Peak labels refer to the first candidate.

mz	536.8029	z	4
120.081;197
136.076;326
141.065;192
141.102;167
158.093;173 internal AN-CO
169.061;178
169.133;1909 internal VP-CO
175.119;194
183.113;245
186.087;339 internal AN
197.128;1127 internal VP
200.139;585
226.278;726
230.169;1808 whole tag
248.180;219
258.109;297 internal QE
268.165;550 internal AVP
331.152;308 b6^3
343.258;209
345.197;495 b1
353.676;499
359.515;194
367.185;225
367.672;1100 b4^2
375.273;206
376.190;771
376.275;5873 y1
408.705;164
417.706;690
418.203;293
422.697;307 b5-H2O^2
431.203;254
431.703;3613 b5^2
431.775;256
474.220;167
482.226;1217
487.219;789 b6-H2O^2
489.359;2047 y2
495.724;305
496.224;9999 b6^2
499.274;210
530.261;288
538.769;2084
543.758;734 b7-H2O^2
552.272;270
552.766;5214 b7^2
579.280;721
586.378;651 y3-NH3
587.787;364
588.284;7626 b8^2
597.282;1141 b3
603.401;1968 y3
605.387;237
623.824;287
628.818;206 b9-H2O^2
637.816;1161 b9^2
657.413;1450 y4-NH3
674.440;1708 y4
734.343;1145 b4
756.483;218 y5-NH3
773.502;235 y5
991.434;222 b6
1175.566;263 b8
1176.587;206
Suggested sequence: (tmt)-N(deam)HDHQEIAVPVANLK(tmt) (very high, 99%)
Mods: a TMT 6/10/11-plex tag on the N-terminus, deamidation on N1 and a TMT 6/10/11-plex tag on K15 | Molecular formula: C89[13C]8H156N24[15N]2O28 | Backbone bonds with an ion: 13 of 14 | Measured neutral mass: 2143.182 Da

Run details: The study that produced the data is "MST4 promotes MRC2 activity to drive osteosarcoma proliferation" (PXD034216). Biological source: Homo sapiens. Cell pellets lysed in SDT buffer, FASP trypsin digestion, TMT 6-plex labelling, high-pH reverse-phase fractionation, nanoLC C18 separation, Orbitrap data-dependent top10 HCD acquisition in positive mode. Sample details: strain: SaOS-2; material: osteosarcoma cells; tmt mix: MST4 overexpression and empty vector control, three replicates each. Peptides were produced with trypsin as the protease. Recorded with HCD fragmentation (instrument: Orbitrap Fusion).